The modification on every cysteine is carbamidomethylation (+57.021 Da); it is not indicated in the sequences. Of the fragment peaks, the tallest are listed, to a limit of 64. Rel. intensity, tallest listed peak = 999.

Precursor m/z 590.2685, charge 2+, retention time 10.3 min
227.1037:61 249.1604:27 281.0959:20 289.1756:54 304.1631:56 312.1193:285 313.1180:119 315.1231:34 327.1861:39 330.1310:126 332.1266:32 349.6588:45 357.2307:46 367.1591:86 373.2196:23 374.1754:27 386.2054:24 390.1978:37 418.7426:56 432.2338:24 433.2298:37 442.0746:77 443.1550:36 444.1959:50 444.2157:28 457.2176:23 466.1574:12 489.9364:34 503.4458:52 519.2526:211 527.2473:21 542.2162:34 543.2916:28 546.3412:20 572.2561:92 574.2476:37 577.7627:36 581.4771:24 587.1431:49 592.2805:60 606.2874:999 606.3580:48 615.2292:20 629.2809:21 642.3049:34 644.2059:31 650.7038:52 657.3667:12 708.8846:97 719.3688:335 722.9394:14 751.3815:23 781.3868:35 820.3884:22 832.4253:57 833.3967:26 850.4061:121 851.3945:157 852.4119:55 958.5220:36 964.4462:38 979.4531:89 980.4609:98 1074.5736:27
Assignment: EAEMLSSQER, almost certain
PTMs: none
Elemental formula: C46H78N14O20S
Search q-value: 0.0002
Measured neutral mass: 1178.522 Da
Stretches of unproven order: E1-A2, S7-Q8, E9-R10
Assigned peaks: 304.1631 [y(2)], 312.1193 [b(3)-H2O], 330.1310 [b(3)], 332.1266 [internal AEM], 374.1754 [internal EML], 443.1550 [b(4)-H2O], 519.2526 [y(4)], 574.2476 [b(5)], 606.2874 [y(5)], 719.3688 [y(6)], 833.3967 [y(7)-NH3], 850.4061 [y(7)], 979.4531 [y(8)], 980.4609 [y(8) 13C]

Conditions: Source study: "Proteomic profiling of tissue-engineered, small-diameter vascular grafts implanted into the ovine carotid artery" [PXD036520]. Material from Ovis aries was analysed. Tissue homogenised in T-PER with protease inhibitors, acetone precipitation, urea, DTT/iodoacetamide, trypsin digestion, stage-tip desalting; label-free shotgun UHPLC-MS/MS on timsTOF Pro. Digestion: trypsin. MS/MS acquired on timsTOF Pro.